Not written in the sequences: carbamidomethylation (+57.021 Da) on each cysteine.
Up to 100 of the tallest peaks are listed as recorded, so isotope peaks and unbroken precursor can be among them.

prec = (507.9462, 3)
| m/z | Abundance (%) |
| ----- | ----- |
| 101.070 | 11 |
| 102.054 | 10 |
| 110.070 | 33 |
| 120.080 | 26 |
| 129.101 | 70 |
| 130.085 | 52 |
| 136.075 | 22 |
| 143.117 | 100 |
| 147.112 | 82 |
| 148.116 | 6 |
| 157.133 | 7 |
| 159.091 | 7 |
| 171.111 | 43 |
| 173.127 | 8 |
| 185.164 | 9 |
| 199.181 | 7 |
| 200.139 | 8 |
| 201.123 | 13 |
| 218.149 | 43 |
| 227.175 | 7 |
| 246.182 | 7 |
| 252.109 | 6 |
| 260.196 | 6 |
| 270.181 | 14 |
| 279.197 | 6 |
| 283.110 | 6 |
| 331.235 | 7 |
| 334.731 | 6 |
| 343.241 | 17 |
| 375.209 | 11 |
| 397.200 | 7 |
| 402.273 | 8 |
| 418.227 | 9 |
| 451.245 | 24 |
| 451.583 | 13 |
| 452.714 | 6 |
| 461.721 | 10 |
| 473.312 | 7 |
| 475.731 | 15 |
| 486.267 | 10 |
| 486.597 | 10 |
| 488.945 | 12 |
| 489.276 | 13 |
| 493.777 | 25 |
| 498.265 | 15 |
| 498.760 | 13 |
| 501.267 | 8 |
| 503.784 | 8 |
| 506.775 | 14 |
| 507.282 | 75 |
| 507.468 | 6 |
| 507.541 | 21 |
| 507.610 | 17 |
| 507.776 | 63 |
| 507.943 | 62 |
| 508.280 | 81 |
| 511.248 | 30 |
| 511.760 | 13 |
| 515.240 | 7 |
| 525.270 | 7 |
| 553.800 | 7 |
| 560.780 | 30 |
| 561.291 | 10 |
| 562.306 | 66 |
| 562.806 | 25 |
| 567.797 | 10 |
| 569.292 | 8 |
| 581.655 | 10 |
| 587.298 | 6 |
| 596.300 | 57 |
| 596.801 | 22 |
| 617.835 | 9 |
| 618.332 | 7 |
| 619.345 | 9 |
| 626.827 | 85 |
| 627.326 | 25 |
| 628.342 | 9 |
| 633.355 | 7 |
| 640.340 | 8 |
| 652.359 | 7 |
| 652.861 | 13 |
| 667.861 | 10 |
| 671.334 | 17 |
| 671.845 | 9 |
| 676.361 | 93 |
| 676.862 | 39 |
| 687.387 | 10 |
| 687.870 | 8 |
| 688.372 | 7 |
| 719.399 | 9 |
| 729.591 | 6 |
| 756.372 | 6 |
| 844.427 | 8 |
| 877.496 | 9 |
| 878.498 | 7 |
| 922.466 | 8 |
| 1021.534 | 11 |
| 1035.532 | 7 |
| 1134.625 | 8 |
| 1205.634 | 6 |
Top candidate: GLVEHGRNWAAIAK
Confidence in the match: firm, 99%
Also possible: n/a
Calculated mass: 1520.8212 Da | Intensity explained: 58% | Bonds covered: 8 of 13 | Protein's organism: Homo sapiens | Precursor neutral mass: 1520.817 Da
Assignments:
  147.112 y1
  218.149 y2
  331.235 y3
  402.273 y4
  493.777 y9^2
  562.306 y10^2
  626.827 y11^2
  676.361 y12^2
  451.245 y12^3
  171.111 b2
  270.181 b3
  560.780 b10^2
  596.300 b11^2
  129.101 y1-H2O
  130.085 y1-NH3
  200.139 y2-H2O
  201.123 y2-NH3
  587.298 b11-H2O^2
  143.117 a2
  507.943 p^3
  102.054 E immonium
  110.070 H immonium
  159.091 W immonium
  148.116 y1 13C
  451.583 y12^3 13C
  508.280 p^3 13C
  562.806 y10^2 13C
  596.801 b11^2 13C
  627.326 y11^2 13C
  676.862 y12^2 13C

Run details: Sample species: Homo sapiens. Cleavage enzyme: trypsin. Fragmentation was done with HCD.